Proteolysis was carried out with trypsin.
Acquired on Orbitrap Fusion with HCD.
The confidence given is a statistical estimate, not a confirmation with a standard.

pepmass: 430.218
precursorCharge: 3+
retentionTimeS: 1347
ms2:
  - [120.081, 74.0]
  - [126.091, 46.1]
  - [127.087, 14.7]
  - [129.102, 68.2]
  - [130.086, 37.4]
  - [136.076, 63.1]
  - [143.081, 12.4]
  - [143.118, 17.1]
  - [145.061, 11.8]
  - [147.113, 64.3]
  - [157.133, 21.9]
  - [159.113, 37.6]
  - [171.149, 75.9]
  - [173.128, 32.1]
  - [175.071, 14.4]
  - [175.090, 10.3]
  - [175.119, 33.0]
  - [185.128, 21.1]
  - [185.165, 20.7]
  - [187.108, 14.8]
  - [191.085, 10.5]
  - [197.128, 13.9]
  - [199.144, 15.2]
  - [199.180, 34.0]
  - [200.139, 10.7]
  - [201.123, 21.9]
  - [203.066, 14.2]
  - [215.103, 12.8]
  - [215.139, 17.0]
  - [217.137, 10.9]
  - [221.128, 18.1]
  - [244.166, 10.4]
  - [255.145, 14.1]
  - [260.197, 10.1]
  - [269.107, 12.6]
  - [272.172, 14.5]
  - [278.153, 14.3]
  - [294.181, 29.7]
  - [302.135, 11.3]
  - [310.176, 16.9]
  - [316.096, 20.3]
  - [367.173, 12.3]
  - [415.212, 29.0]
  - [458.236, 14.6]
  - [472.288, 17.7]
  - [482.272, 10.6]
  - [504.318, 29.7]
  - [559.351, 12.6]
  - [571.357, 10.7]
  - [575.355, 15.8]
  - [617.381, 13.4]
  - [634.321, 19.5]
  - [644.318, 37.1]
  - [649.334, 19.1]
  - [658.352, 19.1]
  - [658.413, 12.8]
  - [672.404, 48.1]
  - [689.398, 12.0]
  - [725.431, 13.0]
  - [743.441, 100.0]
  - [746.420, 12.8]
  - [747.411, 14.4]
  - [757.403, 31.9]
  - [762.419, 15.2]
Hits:
1. VVDSMLTQHMK (99%)
Mods: none; Theoretical neutral mass: 1287.6315 Da; Bond coverage: 6 of 10; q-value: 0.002; Neutral mass: 1287.632 Da; Residues the ladder does not order: D3-M5, T7-Q8
Identified fragments:
129.102 → y1-18
130.086 → y1-17
147.113 → y1
171.149 → a2
199.144 → b2
278.153 → y2
415.212 → y3
644.318 → y5
757.403 → y6